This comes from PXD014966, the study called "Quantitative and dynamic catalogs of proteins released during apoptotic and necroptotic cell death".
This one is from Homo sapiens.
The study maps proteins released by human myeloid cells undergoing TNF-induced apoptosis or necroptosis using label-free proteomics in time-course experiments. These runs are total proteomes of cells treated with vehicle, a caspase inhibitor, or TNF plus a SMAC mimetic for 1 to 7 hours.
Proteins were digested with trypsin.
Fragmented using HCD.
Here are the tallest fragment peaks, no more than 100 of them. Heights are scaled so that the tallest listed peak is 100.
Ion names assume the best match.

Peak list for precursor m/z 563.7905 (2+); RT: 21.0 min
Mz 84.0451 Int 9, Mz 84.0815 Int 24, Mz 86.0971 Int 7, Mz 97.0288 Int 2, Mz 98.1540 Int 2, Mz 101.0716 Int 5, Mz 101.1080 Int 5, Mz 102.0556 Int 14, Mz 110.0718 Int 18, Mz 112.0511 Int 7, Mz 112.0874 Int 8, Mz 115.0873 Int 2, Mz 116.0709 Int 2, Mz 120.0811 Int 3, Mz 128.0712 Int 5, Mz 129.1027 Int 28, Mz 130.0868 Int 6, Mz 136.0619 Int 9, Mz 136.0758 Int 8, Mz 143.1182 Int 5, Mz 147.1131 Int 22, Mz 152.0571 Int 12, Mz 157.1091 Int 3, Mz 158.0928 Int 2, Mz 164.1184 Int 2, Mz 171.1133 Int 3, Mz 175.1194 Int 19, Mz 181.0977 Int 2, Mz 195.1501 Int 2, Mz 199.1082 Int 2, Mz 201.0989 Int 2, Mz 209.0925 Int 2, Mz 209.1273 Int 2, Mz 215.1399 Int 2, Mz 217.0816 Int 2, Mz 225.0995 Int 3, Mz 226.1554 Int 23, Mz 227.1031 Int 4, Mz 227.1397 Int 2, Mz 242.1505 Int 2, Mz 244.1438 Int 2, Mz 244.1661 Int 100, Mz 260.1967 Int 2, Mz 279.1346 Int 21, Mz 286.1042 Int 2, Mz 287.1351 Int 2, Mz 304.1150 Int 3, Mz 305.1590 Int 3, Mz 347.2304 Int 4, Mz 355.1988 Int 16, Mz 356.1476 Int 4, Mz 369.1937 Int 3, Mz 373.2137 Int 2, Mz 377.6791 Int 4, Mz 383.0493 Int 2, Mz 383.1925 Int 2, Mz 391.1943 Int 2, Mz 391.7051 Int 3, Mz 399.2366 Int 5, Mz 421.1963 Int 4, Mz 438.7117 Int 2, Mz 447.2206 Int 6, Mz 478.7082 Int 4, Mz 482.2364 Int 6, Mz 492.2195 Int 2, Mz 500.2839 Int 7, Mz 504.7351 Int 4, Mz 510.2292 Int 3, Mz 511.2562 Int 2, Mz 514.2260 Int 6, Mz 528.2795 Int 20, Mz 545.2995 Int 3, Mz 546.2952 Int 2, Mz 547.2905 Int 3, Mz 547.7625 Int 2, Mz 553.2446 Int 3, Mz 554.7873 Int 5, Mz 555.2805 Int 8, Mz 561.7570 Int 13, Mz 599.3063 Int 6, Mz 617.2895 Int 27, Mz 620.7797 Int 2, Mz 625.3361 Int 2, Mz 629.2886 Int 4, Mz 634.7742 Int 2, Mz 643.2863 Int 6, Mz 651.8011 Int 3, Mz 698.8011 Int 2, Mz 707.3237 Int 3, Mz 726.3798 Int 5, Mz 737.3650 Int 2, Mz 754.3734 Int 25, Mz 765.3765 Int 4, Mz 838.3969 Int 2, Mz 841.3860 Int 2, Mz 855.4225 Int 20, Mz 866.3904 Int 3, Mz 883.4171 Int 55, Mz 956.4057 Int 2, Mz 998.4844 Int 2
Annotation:
147.1131: y(1) +K
244.1661: y(2) +P
373.2137: y(3) +E
599.3063: y(5) +PE
399.2366: b(3) +RLE
528.2795: b(4) +E
625.3361: b(5) +P
754.3734: b(6) +E
883.4171: b(7) +E
129.1027: y(1)-H2O
130.0868: y(1)-NH3
226.1554: y(2)-H2O
227.1397: y(2)-NH3
355.1988: y(3)-H2O
511.2562: b(4)-NH3
866.3904: b(7)-NH3
500.2839: a(4)
726.3798: a(6)
855.4225: a(7)
554.7873: prec-H2O 2+
555.2805: prec-NH3 2+
356.1476: internal EEP
84.0451: imm E-H2O
84.0815: imm K-NH3
86.0971: imm L/I
101.1080: imm K
102.0556: imm E
112.0874: imm R-NH3
Putative IDs:
1. RLEEPEEPK, probability 99%
Modified residues: none
Formula: C48H79N13O18
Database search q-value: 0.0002
Source protein: Eukaryotic translation initiation factor 3 subunit J (EIF3J, O75822)
Position in protein: 98-106
Residues whose order the peaks leave open: R1-E3